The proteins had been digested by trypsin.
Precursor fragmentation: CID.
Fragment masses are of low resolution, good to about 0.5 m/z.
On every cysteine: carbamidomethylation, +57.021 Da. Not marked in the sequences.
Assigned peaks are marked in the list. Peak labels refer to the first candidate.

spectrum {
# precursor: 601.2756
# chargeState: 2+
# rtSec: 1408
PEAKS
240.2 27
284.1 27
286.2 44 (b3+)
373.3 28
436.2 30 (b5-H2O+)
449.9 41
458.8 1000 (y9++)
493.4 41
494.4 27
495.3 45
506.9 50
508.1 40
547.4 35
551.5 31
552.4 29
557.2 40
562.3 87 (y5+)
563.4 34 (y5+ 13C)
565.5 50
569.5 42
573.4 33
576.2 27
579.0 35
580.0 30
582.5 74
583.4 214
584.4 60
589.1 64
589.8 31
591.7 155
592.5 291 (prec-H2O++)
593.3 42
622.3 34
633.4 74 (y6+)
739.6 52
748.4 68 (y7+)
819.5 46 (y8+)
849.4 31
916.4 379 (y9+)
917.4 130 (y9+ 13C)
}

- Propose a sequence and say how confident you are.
  1. EGVPADASQDGR, probability 99%

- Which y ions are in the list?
  y5, y6, y7, y8 and y9.